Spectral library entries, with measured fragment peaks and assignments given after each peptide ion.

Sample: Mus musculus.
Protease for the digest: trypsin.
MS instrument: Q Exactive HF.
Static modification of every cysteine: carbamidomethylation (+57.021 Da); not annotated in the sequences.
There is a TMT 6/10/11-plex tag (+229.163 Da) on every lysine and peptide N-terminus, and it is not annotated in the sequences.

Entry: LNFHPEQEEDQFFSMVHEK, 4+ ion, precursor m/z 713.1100
101.072	12	immonium Q
102.056	10	immonium E
103.055	5	?
104.053	8	immonium M
110.072	100	immonium H
120.081	83	immonium F
133.061	4	?
136.076	8	?
175.119	6	?
176.160	4	?
199.108	16	int(PE-CO)
213.088	4	?
213.124	5	?
227.103	15	int(PE)
230.171	50	intact tag
239.114	5	int(HE-CO)
240.099	7	int(EQ-H2O)
241.083	9	?
244.093	9	int(DQ)
258.109	6	int(EQ)
267.109	8	int(HE)
315.260	5	a1+
321.693	22	y3++
343.255	14	b1+
355.126	4	int(EDQ-H2O)
355.162	12	int(PEQ)
357.219	9	?
371.216	7	b4++
373.136	4	int(EDQ)
376.277	66	y1+
429.304	5	a2+
457.298	47	b2+
470.268	4	?
484.168	6	?
484.207	7	int(PEQE)
484.264	10	b6++
487.309	8	y2-H2O+
502.180	4	int(QEED)
505.320	66	y2+
523.346	5	?
548.294	12	b7++
576.372	41	a3+
604.367	56	b3+
612.817	16	b8++
613.248	4	int(PEQEE)
642.379	60	y3+
677.337	15	b9++
703.935	4	?
725.845	4	b10-H2O++
726.345	6	b10-H2O++ M+1
728.275	10	int(PEQEED)
734.851	36	b10++
741.428	73	b4+
743.364	13	?
745.302	5	?
784.884	5	?
790.374	6	b11-NH3++
798.881	23	b11++
856.333	7	?
872.495	6	y5+
903.441	5	?
959.520	15	y6+
967.517	6	b6+
1106.590	6	y7+
Conf.: 99%

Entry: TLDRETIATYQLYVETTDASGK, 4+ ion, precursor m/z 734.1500
101.072	8	immonium Q
102.056	5	immonium E
110.072	5	?
119.050	3	?
120.081	10	?
124.087	3	?
136.076	57	immonium Y
159.077	3	int(AS)
175.119	4	?
181.097	3	?
183.150	2	?
185.092	8	?
195.077	3	?
201.124	3	int(LD-CO)
202.181	4	?
213.088	4	?
217.082	3	int(TD)
229.119	5	int(LD)
230.170	32	intact tag
235.144	5	int(YV-CO)
263.139	3	int(YV)
292.130	3	int(YQ)
300.119	3	?
312.155	2	?
343.255	4	?
376.276	22	y1+
433.298	32	y2+
520.330	35	y3+
559.332	5	b3+
565.325	9	b8++
591.367	21	y4+
593.838	4	?
601.853	3	?
606.844	12	b9-H2O++
615.849	25	b9++
628.390	4	?
646.411	2	?
675.367	3	?
683.384	6	?
688.376	8	?
696.884	3	?
697.381	22	b10++
705.895	16	?
706.394	25	y5+
739.398	2	?
747.413	23	?
752.403	3	b11-H2O++
760.910	4	?
761.410	100	b11++
786.460	5	?
795.441	2	?
803.955	6	?
807.443	6	y6+
817.453	2	?
817.953	40	b12++
885.482	4	?
899.474	7	?
908.490	4	y7+
954.552	3	?
1028.587	4	?
1230.686	3	b9+
1365.760	3	a10+
1393.757	4	b10+
1521.818	3	b11+
Conf.: 98%

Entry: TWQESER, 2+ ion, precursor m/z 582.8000
101.072	5	immonium Q
102.056	23	immonium E
110.072	18	?
112.088	17	immonium R-NH3
115.087	12	?
116.071	17	?
136.076	6	?
158.093	30	y1-NH3+
159.092	31	immonium W
170.060	8	?
173.150	12	?
175.119	100	y1+
176.160	11	?
186.153	9	?
188.160	14	?
189.087	9	?
204.114	5	?
217.082	12	?
230.171	97	intact tag
241.082	6	?
258.109	7	?
269.124	11	?
273.213	8	?
287.135	6	y2-NH3+
287.192	10	?
298.119	9	?
303.224	14	a1+
304.162	7	y2+
315.146	11	?
331.218	31	b1+
345.197	19	?
374.168	7	y3-NH3+
376.276	27	?
391.194	33	y3+
416.234	5	?
444.189	5	int(WQE)
489.303	10	a2+
517.298	28	b2+
520.238	7	y4+
531.263	22	?
532.367	8	?
534.325	14	?
617.360	11	a3+
631.268	9	y5-NH3+
633.414	11	?
645.357	33	b3+
648.295	9	y5+
689.332	13	?
746.403	12	a4+
774.401	28	b4+
800.326	6	?
833.438	6	a5+
834.376	21	y6+
843.423	6	b5-H2O+
861.432	10	b5+
935.421	12	?
989.431	11	?
990.453	7	?
992.439	9	?
1006.448	19	?
1006.548	7	?
1007.456	42	?
1009.463	31	?
1010.466	33	?
Conf.: 99%

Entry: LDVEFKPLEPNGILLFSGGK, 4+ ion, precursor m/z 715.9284
120.081	67	immonium F
136.076	5	?
183.150	9	int(PL-CO)
199.181	6	?
207.113	5	?
211.144	6	int(PL)
212.104	13	int(PN)
230.171	82	intact tag
233.165	7	?
269.125	23	int(PNG)
315.259	8	a1+
337.187	6	?
340.187	8	int(PLE)
343.255	17	b1+
354.214	7	?
356.732	6	?
362.206	5	?
376.276	32	y1+
390.202	19	?
433.298	26	y2+
447.315	6	?
458.282	25	b2+
475.290	6	?
490.320	76	y3+
503.286	17	?
546.328	5	?
557.352	7	b3+
574.324	60	?
577.352	80	y4+
581.867	14	?
595.360	6	?
595.865	65	b6++
608.305	6	int(PLEPNG)
615.406	7	?
617.366	21	?
645.361	97	?
686.393	15	b4+
686.936	12	?
687.449	6	?
688.402	10	?
690.903	7	?
691.400	18	?
700.933	24	b8++
712.459	5	?
724.421	45	y5+
747.945	10	?
751.458	15	?
764.954	9	?
765.455	100	b9++
808.478	7	?
833.464	8	b5+
837.507	14	y6+
850.490	6	?
871.003	24	b11++
874.488	6	?
885.517	9	?
890.508	7	b12-H2O++
899.011	5	?
899.514	75	b12++
942.058	18	?
950.593	5	y7+
956.056	19	b13++
1013.102	6	?
1190.723	10	b6+
Conf.: 99%

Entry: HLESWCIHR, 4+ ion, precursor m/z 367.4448
102.056	16	immonium E
110.072	73	immonium H
112.087	6	immonium R-NH3
115.051	7	?
115.087	3	?
116.017	10	?
116.071	6	?
132.081	21	?
133.043	23	immonium C(cam)
155.093	7	?
156.077	6	?
156.593	6	y2++
157.109	3	y1-H2O+
158.092	13	y1-NH3+
159.092	97	immonium W
166.061	5	?
169.619	3	?
170.060	9	?
170.121	77	?
171.077	5	?
173.150	10	?
175.119	80	y1+
175.128	3	?
175.156	5	?
176.160	12	?
183.092	3	?
184.119	19	b1++
186.037	13	?
187.087	11	?
188.160	3	?
199.071	3	?
211.087	6	?
214.391	4	?
214.401	3	?
215.140	7	int(LE-CO)
230.171	100	intact tag
243.135	5	int(LE)
245.182	5	?
246.124	18	int(SW-CO)
251.150	6	int(IH)
252.145	9	?
274.120	6	int(SW)
277.142	8	?
278.125	5	?
285.497	10	?
291.184	6	?
294.168	9	y2-H2O+
295.152	18	y2-NH3+
305.182	11	b3++
312.178	54	y2+
319.161	3	?
339.235	37	a1+
348.700	9	b4++
411.181	5	int(CIH)
425.263	26	y3+
452.319	3	a2+
480.314	23	b2+
568.266	5	y4-NH3+
585.294	37	y4+
609.358	21	b3+
668.394	5	a4+
678.380	9	b4-H2O+
696.389	17	b4+
771.373	6	y5+
Conf.: 99%